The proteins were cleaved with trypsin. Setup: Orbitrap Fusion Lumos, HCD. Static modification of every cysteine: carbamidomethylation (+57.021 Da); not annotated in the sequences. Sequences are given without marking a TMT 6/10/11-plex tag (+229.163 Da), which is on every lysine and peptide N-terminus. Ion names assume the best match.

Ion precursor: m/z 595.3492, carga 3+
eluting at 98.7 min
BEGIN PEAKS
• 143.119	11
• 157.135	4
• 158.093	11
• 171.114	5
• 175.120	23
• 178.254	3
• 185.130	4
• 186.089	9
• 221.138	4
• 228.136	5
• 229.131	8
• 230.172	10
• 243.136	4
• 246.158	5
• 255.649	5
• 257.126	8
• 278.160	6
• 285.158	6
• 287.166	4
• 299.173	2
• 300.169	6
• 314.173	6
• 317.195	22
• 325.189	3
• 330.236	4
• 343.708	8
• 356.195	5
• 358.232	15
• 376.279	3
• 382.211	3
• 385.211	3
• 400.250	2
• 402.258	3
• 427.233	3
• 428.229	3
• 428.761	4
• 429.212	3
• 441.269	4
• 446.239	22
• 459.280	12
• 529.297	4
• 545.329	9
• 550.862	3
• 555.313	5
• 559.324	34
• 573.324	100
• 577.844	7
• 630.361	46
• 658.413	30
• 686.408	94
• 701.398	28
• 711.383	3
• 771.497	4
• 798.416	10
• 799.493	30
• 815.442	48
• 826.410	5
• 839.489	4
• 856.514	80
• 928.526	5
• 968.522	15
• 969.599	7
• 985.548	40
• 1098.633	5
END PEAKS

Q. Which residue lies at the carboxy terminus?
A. The residue is arginine (R).

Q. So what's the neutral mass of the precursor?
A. The neutral mass is 1783.026 Da, from (m/z − 1.00728) × 3.

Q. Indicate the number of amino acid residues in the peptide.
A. A total of 15 residues.

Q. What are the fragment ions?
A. y1 175.120, y2 246.158, y3 317.195, y4 446.239, y5 559.324, y6 630.361, y7 701.398, y8 815.442, y9 928.526, y10 985.548, y11 1098.633, b1 358.232, b2 459.280, b3 573.324, b4 686.408, b5 799.493, b6 856.514, b7 969.599, y1-NH3 158.093, y2-NH3 229.131, y3-NH3 300.169, y4-H2O 428.229, y4-NH3 429.212, y8-NH3 798.416, y10-NH3 968.522, b2-H2O 441.269, b3-H2O 555.313, b6-NH3 839.489, a1 330.236, a3 545.329, a4 658.413, a5 771.497, int(LG-CO) 143.119, int(AI-CO) 157.135, int(LG) 171.114, int(AI) 185.130, int(NA) 186.089, int(NL) 228.136, int(IE) 243.136, int(NAA) 257.126, int(GLN) 285.158, int(LNA) 299.173, int(AIE) 314.173, int(GLNA) 356.195, int(AAIE) 385.211, tag ion 230.172

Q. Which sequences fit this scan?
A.
- QTNLLGLNAAIEAAR (confidence 99%)

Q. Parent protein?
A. Methyl-accepting chemotaxis sensory transducer (Dhaf_4636, B8FXN6), residues 260 to 274 (other genes whose proteins hold it: 2).

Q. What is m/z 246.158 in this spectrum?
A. At m/z 246.158 the ion is y2, which denotes the last 2 residues (AR), charge 1+.

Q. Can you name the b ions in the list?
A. b1, b2, b3, b4, b5, b6 and b7.